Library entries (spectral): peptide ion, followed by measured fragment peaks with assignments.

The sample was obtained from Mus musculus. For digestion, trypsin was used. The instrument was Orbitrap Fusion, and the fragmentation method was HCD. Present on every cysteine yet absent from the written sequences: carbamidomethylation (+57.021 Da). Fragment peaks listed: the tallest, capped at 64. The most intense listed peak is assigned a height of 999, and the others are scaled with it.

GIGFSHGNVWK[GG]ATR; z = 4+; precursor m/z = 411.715
• m/z=104.1068 intensity=62
• m/z=110.0712 intensity=101 ann=Imm-H
• m/z=115.0501 intensity=30
• m/z=120.0807 intensity=179 ann=Imm-F
• m/z=129.1022 intensity=81
• m/z=130.0651 intensity=108
• m/z=132.0805 intensity=31
• m/z=136.0755 intensity=27
• m/z=141.1023 intensity=61
• m/z=143.1178 intensity=999 ann=a2
• m/z=147.1129 intensity=30
• m/z=157.1334 intensity=50
• m/z=158.0923 intensity=27 ann=y1-17
• m/z=159.0915 intensity=444 ann=Imm-W
• m/z=170.0601 intensity=28
• m/z=171.1128 intensity=96 ann=b2
• m/z=175.1189 intensity=162 ann=y1
• m/z=177.1022 intensity=206 ann=int. GF-28
• m/z=184.0735 intensity=107
• m/z=185.1647 intensity=36
• m/z=187.0869 intensity=40
• m/z=195.0876 intensity=30 ann=int. HG
• m/z=197.1035 intensity=27 ann=int. SH-28
• m/z=205.0977 intensity=49 ann=int. GF
• m/z=225.0983 intensity=117 ann=int. SH
• m/z=266.6638 intensity=55
• m/z=271.1401 intensity=32 ann=int. GNV
• m/z=276.1663 intensity=110 ann=y2
• m/z=308.1716 intensity=26
• m/z=327.6532 intensity=35
• m/z=336.1671 intensity=54
• m/z=347.2033 intensity=486 ann=y3
• m/z=388.2138 intensity=27 ann=y5^2
• m/z=396.1637 intensity=32 ann=int. SHGN
• m/z=401.1924 intensity=46
• m/z=408.1993 intensity=25 ann=int. HGNV
• m/z=429.1902 intensity=46 ann=int. GFSH
• m/z=475.3011 intensity=71
• m/z=486.2025 intensity=32
• m/z=495.2269 intensity=50
• m/z=502.2258 intensity=29
• m/z=523.7950 intensity=43
• m/z=532.3207 intensity=149
• m/z=534.7866 intensity=36
• m/z=555.2284 intensity=41
• m/z=578.3060 intensity=40
• m/z=589.3417 intensity=482 ann=y4
• m/z=591.8105 intensity=25 ann=y9^2
• m/z=600.2520 intensity=184
• m/z=654.3020 intensity=36
• m/z=661.3734 intensity=36
• m/z=671.3267 intensity=122
• m/z=680.3523 intensity=28
• m/z=681.3128 intensity=45
• m/z=682.3027 intensity=54
• m/z=699.3220 intensity=260
• m/z=718.3993 intensity=55
• m/z=775.4225 intensity=183 ann=y5
• m/z=874.4926 intensity=35 ann=y6
• m/z=885.4031 intensity=47
• m/z=902.4286 intensity=41
• m/z=931.5118 intensity=69
• m/z=988.5300 intensity=41 ann=y7
• m/z=1045.5504 intensity=76 ann=y8
Match confidence: 99%

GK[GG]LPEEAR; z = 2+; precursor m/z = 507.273
• m/z=129.1023 intensity=34
• m/z=141.1021 intensity=45
• m/z=173.4749 intensity=12
• m/z=175.1188 intensity=57 ann=y1
• m/z=186.1239 intensity=25
• m/z=214.1188 intensity=11
• m/z=225.1347 intensity=12
• m/z=226.1188 intensity=20
• m/z=243.1447 intensity=38
• m/z=246.1557 intensity=99 ann=y2
• m/z=253.1293 intensity=19
• m/z=255.1454 intensity=15
• m/z=271.1398 intensity=118
• m/z=281.1968 intensity=12
• m/z=282.1545 intensity=15 ann=b2-18
• m/z=283.1393 intensity=38 ann=b2-17
• m/z=299.2076 intensity=20
• m/z=300.1664 intensity=117 ann=b2
• m/z=301.1452 intensity=19
• m/z=311.2075 intensity=19
• m/z=328.2344 intensity=13 ann=int. K[GG]L-28
• m/z=339.2056 intensity=12
• m/z=356.1502 intensity=19
• m/z=356.2286 intensity=77 ann=int. K[GG]L
• m/z=357.6931 intensity=10 ann=y6^2
• m/z=366.2133 intensity=31
• m/z=368.2301 intensity=21
• m/z=375.1985 intensity=43 ann=y3
• m/z=384.2237 intensity=55
• m/z=385.2584 intensity=42 ann=a3
• m/z=395.2396 intensity=21 ann=b3-18
• m/z=395.4103 intensity=16
• m/z=396.2267 intensity=13 ann=b3-17
• m/z=413.2506 intensity=119 ann=b3
• m/z=427.1835 intensity=11 ann=int. PEEA
• m/z=450.2456 intensity=21
• m/z=478.7516 intensity=25
• m/z=494.2734 intensity=30
• m/z=504.2412 intensity=26 ann=y4
• m/z=583.2834 intensity=11 ann=y5-18
• m/z=584.2679 intensity=40 ann=y5-17
• m/z=601.2941 intensity=999 ann=y5
• m/z=657.3356 intensity=68
• m/z=696.3697 intensity=12 ann=y6-18
• m/z=697.3558 intensity=24 ann=y6-17
• m/z=714.3781 intensity=543 ann=y6
• m/z=771.3788 intensity=60
• m/z=772.3704 intensity=20
• m/z=782.3489 intensity=28
• m/z=783.3389 intensity=12
• m/z=899.4850 intensity=24
Match confidence: 99%

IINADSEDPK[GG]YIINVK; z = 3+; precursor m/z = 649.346
• m/z=120.0801 intensity=143
• m/z=129.1018 intensity=131 ann=y1-18
• m/z=130.0857 intensity=77 ann=y1-17
• m/z=133.0861 intensity=343
• m/z=136.0756 intensity=243 ann=Imm-Y
• m/z=147.1121 intensity=228 ann=y1
• m/z=155.0696 intensity=145
• m/z=158.0917 intensity=150 ann=int. NA-28
• m/z=173.4763 intensity=300
• m/z=175.1187 intensity=118
• m/z=177.1111 intensity=111
• m/z=186.0870 intensity=175 ann=int. NA
• m/z=187.1432 intensity=179
• m/z=193.0969 intensity=78
• m/z=199.1803 intensity=999 ann=a2
• m/z=215.1383 intensity=102
• m/z=217.0823 intensity=76 ann=int. SE
• m/z=227.1759 intensity=273 ann=b2
• m/z=228.1347 intensity=81 ann=int. IN
• m/z=246.1815 intensity=82 ann=y2
• m/z=301.1151 intensity=86 ann=int. NAD
• m/z=332.1123 intensity=96 ann=int. DSE
• m/z=341.2180 intensity=120 ann=b3
• m/z=360.2252 intensity=217 ann=y3
• m/z=469.7335 intensity=75
• m/z=473.3097 intensity=244 ann=y4
• m/z=544.8282 intensity=414 ann=y8^2
• m/z=586.3944 intensity=218 ann=y5
• m/z=609.3301 intensity=108
• m/z=613.3461 intensity=89
• m/z=632.3544 intensity=130
• m/z=657.8536 intensity=78 ann=y10-18^2
• m/z=693.4355 intensity=75
• m/z=695.2339 intensity=82
• m/z=710.3776 intensity=111 ann=y11^2
• m/z=714.0071 intensity=79
• m/z=720.7344 intensity=94
• m/z=729.4368 intensity=138
• m/z=731.3813 intensity=76
• m/z=749.4619 intensity=231 ann=y6
• m/z=752.3875 intensity=83
• m/z=777.9166 intensity=81
• m/z=826.3870 intensity=81
• m/z=830.4327 intensity=89
• m/z=843.4704 intensity=79 ann=int. PK[GG]YIIN
• m/z=844.4482 intensity=75
• m/z=845.4548 intensity=91
• m/z=860.9333 intensity=80
• m/z=862.4133 intensity=80
• m/z=883.3232 intensity=97
• m/z=896.3787 intensity=111
• m/z=938.4697 intensity=231
• m/z=940.4305 intensity=75
• m/z=942.5378 intensity=116
• m/z=991.5887 intensity=81 ann=y7
• m/z=1015.5227 intensity=87
• m/z=1053.5454 intensity=96
• m/z=1083.4349 intensity=162
• m/z=1088.6486 intensity=611 ann=y8
• m/z=1203.6758 intensity=119 ann=y9
• m/z=1204.6825 intensity=121 ann=y9+i
• m/z=1269.4882 intensity=74
• m/z=1333.2632 intensity=74
• m/z=1928.5941 intensity=130
Match confidence: 99%

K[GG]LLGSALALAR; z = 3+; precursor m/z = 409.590
• m/z=110.0714 intensity=30
• m/z=114.0659 intensity=33
• m/z=115.0861 intensity=22
• m/z=116.0704 intensity=24
• m/z=120.0805 intensity=76
• m/z=129.1020 intensity=52
• m/z=130.0858 intensity=25
• m/z=133.0856 intensity=33
• m/z=136.0748 intensity=55
• m/z=140.1429 intensity=42
• m/z=141.1015 intensity=38
• m/z=143.0316 intensity=31
• m/z=143.1176 intensity=107 ann=int. LG-28
• m/z=147.1122 intensity=28
• m/z=157.1335 intensity=119 ann=int. AL-28
• m/z=158.0923 intensity=64 ann=y1-17
• m/z=158.1176 intensity=39
• m/z=159.0917 intensity=29
• m/z=167.1066 intensity=47
• m/z=171.1133 intensity=32 ann=int. LG
• m/z=173.1281 intensity=77
• m/z=173.4751 intensity=108
• m/z=175.1190 intensity=238 ann=y1
• m/z=185.1287 intensity=81 ann=int. AL
• m/z=187.1441 intensity=55
• m/z=217.1628 intensity=21
• m/z=222.0347 intensity=32
• m/z=229.0003 intensity=26
• m/z=229.1296 intensity=111 ann=y2-17
• m/z=246.1299 intensity=24
• m/z=246.1560 intensity=158 ann=y2
• m/z=271.0268 intensity=25
• m/z=271.1778 intensity=28
• m/z=271.2148 intensity=34
• m/z=281.1356 intensity=999
• m/z=299.1707 intensity=25
• m/z=328.2329 intensity=65 ann=a2
• m/z=342.2137 intensity=39 ann=y3-17
• m/z=356.2280 intensity=55 ann=b2
• m/z=359.2399 intensity=372 ann=y3
• m/z=391.2047 intensity=30
• m/z=393.2173 intensity=23
• m/z=413.2489 intensity=38 ann=y4-17
• m/z=425.2133 intensity=28
• m/z=430.2766 intensity=767 ann=y4
• m/z=435.2737 intensity=53
• m/z=469.3121 intensity=74 ann=b3
• m/z=472.2140 intensity=35
• m/z=543.3608 intensity=194 ann=y5
• m/z=548.3542 intensity=24
• m/z=595.3531 intensity=50 ann=b5-18
• m/z=598.9684 intensity=22
• m/z=613.3640 intensity=73 ann=b5
• m/z=614.3920 intensity=59 ann=y6
• m/z=619.3554 intensity=93
• m/z=649.4036 intensity=155
• m/z=656.4038 intensity=41 ann=a6
• m/z=666.3968 intensity=79 ann=b6-18
• m/z=684.3994 intensity=192 ann=b6
• m/z=730.4597 intensity=24
• m/z=758.4503 intensity=63 ann=y8
• m/z=759.4431 intensity=25
• m/z=797.4821 intensity=27 ann=b7
• m/z=927.6962 intensity=25
Match confidence: 99%